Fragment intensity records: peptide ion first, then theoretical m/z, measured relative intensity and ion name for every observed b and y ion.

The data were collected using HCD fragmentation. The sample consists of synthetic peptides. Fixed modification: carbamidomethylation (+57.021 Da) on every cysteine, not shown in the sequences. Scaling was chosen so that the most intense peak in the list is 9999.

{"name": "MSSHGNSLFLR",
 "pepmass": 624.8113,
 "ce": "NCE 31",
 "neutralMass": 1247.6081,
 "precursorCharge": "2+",
 "ms2": [[175.12, 2408, "y1"], [219.08, 518, "b2"], [288.20, 594, "y2"], [306.11, 99, "b3"], [351.14, 66, "b7(2+)"], [435.27, 945, "y3"], [443.17, 871, "b4"], [472.26, 7655, "y8(2+)"], [500.19, 526, "b5"], [515.78, 3320, "y9(2+)"], [548.36, 542, "y4"], [559.29, 3022, "y10(2+)"], [614.24, 235, "b6"], [635.39, 1349, "y5"], [701.27, 191, "b7"], [749.43, 2096, "y6"], [806.45, 9999, "y7"], [814.35, 264, "b8"], [943.51, 1277, "y8"], [961.42, 394, "b9"], [1030.54, 992, "y9"], [1074.50, 147, "b10"], [1117.57, 686, "y10"]]}

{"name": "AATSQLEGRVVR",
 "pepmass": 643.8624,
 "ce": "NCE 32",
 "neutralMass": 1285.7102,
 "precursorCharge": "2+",
 "ms2": [[143.08, 2394, "b2"], [175.12, 9999, "y1"], [244.13, 1948, "b3"], [274.19, 688, "y2"], [331.16, 387, "b4"], [373.26, 686, "y3"], [414.76, 403, "y7(2+)"], [459.22, 493, "b5"], [522.30, 1604, "y9(2+)"], [572.83, 3264, "y10(2+)"], [586.38, 2627, "y5"], [608.34, 1927, "y11(2+)"], [701.35, 487, "b7"], [715.42, 461, "y6"], [828.51, 652, "y7"], [1013.54, 727, "b10"], [1112.61, 4145, "b11"]]}

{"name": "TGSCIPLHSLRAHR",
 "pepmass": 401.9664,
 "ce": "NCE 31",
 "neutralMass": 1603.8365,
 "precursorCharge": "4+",
 "ms2": [[159.08, 560, "b2"], [175.12, 1065, "y1"], [292.84, 172, "y7(3+)"], [312.18, 51, "y2"], [326.70, 48, "y5(2+)"], [330.53, 29, "y8(3+)"], [362.88, 699, "y9(3+)"], [370.22, 542, "y6(2+)"], [383.21, 145, "y3"], [400.58, 43, "y10(3+)"], [406.14, 77, "b4"], [433.71, 65, "b8(2+)"], [438.75, 1413, "y7(2+)"], [453.92, 40, "y11(3+)"], [482.93, 55, "y12(3+)"], [495.29, 801, "y8(2+)"], [501.94, 31, "y13(3+)"], [519.22, 67, "b5"], [543.82, 9999, "y9(2+)"], [600.36, 1299, "y10(2+)"], [647.34, 30, "b12(2+)"], [680.37, 570, "y11(2+)"], [739.43, 89, "y6"], [876.49, 32, "y7"]]}

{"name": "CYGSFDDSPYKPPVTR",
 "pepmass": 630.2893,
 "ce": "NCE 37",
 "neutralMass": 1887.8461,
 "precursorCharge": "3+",
 "ms2": [[175.12, 2241, "y1"], [236.65, 383, "y4(2+)"], [285.17, 562, "y5(2+)"], [472.29, 1628, "y4"], [479.28, 756, "y8(2+)"], [522.80, 1092, "y9(2+)"], [569.34, 9999, "y5"], [580.31, 613, "y10(2+)"], [697.44, 1262, "y6"], [783.38, 760, "y14(2+)"], [860.50, 820, "y7"], [957.55, 4677, "y8"], [1044.58, 992, "y9"], [1159.61, 599, "y10"]]}

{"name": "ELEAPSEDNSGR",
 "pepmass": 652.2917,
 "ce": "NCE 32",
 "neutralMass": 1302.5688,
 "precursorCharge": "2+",
 "ms2": [[175.12, 124, "y1"], [232.14, 105, "y2"], [243.13, 1743, "b2"], [319.17, 172, "y3"], [372.18, 1493, "b3"], [382.66, 23, "y7(2+)"], [431.19, 3999, "y8(2+)"], [433.22, 1130, "y4"], [443.21, 158, "b4"], [466.71, 590, "y9(2+)"], [540.27, 18, "b5"], [548.24, 774, "y5"], [677.28, 583, "y6"], [764.32, 1450, "y7"], [861.37, 9999, "y8"], [932.41, 2184, "y9"], [1061.45, 1394, "y10"], [1174.53, 13, "y11"]]}

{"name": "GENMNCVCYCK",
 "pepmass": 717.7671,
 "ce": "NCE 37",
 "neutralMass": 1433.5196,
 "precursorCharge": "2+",
 "ms2": [[147.11, 3308, "y1"], [187.07, 5410, "b2"], [301.11, 4121, "b3"], [307.14, 9999, "y2"], [470.21, 4660, "y3"], [630.24, 9638, "y4"], [729.31, 2971, "y5"], [889.34, 3000, "y6"], [1003.38, 3508, "y7"], [1134.42, 618, "y8"]]}

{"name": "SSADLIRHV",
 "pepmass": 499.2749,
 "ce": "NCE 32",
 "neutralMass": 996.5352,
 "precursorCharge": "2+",
 "ms2": [[118.09, 1179, "y1"], [175.07, 4853, "b2"], [246.11, 507, "b3"], [255.15, 5000, "y2"], [319.21, 1162, "y5(2+)"], [361.14, 3183, "b4"], [376.72, 1451, "y6(2+)"], [411.25, 4301, "y3"], [412.24, 4218, "y7(2+)"], [440.74, 894, "b8(2+)"], [455.76, 2946, "y8(2+)"], [474.22, 892, "b5"], [524.33, 6430, "y4"], [637.41, 6518, "y5"], [743.40, 2036, "b7"], [752.44, 9999, "y6"], [823.48, 7953, "y7"], [880.46, 978, "b8"], [910.51, 1058, "y8"]]}

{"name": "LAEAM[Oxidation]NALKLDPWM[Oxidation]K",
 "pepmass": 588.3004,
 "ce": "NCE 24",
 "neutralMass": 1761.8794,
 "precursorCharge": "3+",
 "ms2": [[185.13, 3491, "b2"], [289.14, 132, "y4(2+)"], [294.15, 202, "y2"], [314.17, 457, "b3"], [346.66, 41, "y5(2+)"], [385.21, 114, "b4"], [403.20, 37, "y6(2+)"], [467.25, 243, "y7(2+)"], [479.75, 121, "b9(2+)"], [523.79, 128, "y8(2+)"], [532.24, 54, "b5"], [536.30, 70, "b10(2+)"], [559.31, 115, "y9(2+)"], [577.28, 2951, "y4"], [593.81, 934, "b11(2+)"], [616.33, 232, "y10(2+)"], [642.34, 17, "b12(2+)"], [646.29, 105, "b6"], [689.85, 602, "y11(2+)"], [692.31, 287, "y5"], [717.32, 142, "b7"], [725.37, 2413, "y12(2+)"], [735.38, 54, "b13(2+)"], [789.89, 9999, "y13(2+)"], [805.39, 262, "y6"], [808.89, 81, "b14(2+)"], [825.40, 4970, "y14(2+)"], [830.41, 255, "b8"], [933.49, 125, "y7"], [958.50, 62, "b9"], [1046.57, 75, "y8"], [1117.61, 17, "y9"], [1186.61, 21, "b11"], [1231.65, 23, "y10"]]}